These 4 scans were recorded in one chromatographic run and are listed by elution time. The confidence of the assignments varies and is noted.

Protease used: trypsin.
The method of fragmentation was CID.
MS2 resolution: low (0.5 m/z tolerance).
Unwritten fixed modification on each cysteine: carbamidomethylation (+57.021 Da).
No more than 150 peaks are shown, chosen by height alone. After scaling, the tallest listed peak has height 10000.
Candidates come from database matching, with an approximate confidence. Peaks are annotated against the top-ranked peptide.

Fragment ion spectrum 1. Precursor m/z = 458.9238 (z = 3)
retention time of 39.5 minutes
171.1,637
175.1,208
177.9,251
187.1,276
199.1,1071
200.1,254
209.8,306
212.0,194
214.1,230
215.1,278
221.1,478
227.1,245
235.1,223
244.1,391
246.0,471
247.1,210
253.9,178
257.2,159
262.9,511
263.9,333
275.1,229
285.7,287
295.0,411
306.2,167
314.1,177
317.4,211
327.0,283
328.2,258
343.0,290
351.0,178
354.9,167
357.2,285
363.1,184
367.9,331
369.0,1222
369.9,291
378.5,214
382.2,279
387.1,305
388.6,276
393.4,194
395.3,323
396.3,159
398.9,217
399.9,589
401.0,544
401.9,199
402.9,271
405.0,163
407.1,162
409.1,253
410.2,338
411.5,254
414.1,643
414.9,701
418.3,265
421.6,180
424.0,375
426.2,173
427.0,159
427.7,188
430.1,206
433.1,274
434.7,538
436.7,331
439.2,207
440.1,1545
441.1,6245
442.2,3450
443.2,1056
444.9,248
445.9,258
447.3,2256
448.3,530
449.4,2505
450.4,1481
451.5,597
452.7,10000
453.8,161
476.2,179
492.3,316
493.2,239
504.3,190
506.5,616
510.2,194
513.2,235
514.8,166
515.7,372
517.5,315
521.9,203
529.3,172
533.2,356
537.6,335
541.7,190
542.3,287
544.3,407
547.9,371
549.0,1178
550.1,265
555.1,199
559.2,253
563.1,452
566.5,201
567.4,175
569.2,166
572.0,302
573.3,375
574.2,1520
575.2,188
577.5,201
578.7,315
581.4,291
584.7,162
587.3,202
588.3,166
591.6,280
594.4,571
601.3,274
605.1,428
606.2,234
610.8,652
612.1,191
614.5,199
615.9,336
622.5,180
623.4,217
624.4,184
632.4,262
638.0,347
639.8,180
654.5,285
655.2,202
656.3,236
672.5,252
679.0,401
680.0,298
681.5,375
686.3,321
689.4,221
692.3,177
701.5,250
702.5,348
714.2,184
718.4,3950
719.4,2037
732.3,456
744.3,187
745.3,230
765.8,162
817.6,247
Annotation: nothing assigned
Assignment: no reliable match

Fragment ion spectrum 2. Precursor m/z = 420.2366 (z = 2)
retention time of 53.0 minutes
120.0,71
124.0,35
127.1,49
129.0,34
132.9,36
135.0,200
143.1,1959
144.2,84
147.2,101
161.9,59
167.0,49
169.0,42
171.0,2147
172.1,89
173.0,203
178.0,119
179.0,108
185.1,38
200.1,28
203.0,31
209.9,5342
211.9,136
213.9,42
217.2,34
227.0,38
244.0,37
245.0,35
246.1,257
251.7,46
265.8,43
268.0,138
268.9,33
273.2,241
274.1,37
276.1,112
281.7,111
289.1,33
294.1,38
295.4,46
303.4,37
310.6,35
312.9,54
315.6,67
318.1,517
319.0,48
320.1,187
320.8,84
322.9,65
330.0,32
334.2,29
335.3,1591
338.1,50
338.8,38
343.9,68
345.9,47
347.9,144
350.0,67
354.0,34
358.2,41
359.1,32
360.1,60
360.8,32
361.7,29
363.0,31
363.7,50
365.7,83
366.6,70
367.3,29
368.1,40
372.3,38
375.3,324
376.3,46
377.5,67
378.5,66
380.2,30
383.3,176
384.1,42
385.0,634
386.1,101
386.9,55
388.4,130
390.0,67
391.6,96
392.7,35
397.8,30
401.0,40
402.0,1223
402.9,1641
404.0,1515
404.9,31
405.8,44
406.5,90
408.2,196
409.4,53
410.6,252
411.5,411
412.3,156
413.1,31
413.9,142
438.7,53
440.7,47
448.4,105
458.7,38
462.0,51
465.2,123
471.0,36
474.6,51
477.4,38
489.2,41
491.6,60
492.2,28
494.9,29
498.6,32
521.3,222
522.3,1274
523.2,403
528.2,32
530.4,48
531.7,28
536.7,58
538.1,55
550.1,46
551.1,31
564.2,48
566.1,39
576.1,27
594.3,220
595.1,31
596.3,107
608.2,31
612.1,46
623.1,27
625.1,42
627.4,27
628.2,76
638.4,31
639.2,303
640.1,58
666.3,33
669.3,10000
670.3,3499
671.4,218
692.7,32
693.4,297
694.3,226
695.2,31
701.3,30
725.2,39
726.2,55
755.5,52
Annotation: 143.1 = a2+; 171.0 = b2+; 246.1 = y2+; 318.1 = b3+; 335.3 = y5++; 375.3 = y3+; 376.3 = y3+ iso1; 522.3 = y4+; 523.2 = y4+ iso1; 594.3 = b5+; 595.1 = b5+ iso1; 669.3 = y5+; 670.3 = y5+ iso1; 693.4 = b6+
Assignment: GIFFEVK [0.80]

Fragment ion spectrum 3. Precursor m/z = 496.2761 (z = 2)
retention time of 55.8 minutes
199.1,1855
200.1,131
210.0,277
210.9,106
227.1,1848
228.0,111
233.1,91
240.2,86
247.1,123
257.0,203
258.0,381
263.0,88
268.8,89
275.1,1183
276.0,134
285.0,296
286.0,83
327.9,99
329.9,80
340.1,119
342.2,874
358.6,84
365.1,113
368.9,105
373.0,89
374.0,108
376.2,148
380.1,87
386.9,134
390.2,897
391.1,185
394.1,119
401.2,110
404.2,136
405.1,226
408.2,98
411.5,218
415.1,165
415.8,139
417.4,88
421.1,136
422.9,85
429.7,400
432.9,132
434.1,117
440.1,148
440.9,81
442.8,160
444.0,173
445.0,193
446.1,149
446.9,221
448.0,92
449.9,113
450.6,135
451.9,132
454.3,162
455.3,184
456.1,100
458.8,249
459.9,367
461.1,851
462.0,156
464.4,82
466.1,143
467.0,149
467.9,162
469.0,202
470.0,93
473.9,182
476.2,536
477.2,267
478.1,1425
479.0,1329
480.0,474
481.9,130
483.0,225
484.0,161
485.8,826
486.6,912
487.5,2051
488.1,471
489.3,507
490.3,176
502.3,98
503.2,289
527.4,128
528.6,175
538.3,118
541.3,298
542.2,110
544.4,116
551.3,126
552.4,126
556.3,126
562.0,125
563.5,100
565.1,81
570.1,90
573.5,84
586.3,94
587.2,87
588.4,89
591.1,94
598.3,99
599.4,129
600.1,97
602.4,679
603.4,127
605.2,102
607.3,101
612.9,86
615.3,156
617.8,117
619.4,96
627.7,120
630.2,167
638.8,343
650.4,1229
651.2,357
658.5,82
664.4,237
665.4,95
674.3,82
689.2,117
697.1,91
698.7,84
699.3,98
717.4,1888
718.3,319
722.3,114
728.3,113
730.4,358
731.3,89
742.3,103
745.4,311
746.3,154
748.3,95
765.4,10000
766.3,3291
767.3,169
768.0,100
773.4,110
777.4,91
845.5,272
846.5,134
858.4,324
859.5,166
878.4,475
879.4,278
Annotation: 199.1 = a2+; 227.1 = b2+; 258.0 = y2-NH3+; 275.1 = y2+; 342.2 = b3+; 390.2 = y3+; 391.1 = y3+ iso1; 487.5 = prec-H2O++; 489.3 = b4+; 490.3 = b4+ iso1; 503.2 = y4+; 602.4 = b5+; 603.4 = b5+ iso1; 650.4 = y5+; 651.2 = y5+ iso1; 717.4 = b6+; 718.3 = b6+ iso1; 765.4 = y6+; 766.3 = y6+ iso1; 845.5 = b7+; 846.5 = b7+ iso1; 878.4 = y7+; 879.4 = y7+ iso1
Assignment: LLDFIDQK [0.95]
Monoisotopic mass: 990.5386 Da
Cleavages seen: 7 of 7

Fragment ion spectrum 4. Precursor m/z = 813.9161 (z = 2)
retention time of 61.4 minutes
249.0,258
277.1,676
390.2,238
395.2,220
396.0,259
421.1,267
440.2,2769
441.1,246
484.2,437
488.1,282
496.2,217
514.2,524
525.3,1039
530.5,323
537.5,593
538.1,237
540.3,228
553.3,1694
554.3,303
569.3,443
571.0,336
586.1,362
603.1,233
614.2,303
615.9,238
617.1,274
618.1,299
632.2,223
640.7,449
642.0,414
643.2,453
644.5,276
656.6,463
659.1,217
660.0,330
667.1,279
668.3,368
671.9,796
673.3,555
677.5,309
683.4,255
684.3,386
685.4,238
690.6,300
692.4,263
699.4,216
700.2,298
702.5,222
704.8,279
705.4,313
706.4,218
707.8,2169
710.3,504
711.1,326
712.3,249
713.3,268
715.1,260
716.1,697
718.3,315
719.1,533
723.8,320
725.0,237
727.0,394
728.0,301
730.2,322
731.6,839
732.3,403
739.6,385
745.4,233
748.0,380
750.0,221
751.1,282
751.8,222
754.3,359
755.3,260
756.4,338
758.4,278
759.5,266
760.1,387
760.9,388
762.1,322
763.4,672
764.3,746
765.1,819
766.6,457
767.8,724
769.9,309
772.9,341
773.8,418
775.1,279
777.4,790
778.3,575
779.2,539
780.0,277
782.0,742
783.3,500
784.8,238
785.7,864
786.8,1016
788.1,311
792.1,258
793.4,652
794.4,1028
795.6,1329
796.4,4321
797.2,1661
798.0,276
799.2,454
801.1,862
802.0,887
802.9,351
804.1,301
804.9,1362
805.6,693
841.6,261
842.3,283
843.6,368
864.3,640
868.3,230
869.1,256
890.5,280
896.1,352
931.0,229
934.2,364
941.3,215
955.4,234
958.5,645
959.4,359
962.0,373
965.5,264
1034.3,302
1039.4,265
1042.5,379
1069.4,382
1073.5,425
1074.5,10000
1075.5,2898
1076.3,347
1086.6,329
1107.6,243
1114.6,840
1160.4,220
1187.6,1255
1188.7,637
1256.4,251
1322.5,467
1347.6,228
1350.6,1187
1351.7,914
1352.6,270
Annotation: 277.1 = b2+; 440.2 = b3+; 441.1 = b3+ iso1; 525.3 = a4+; 553.3 = b4+; 554.3 = b4+ iso1; 745.4 = b6-H2O+; 763.4 = b6+; 777.4 = y7+; 804.9 = prec-H2O++; 965.5 = b8+; 1074.5 = y10+; 1075.5 = y10+ iso1; 1187.6 = y11+; 1188.7 = y11+ iso1; 1350.6 = y12+; 1351.7 = y12+ iso1
Assignment: IYYLPLSDEEVSAK [0.85]
Monoisotopic mass: 1625.8189 Da
Cleavages seen: 6 of 13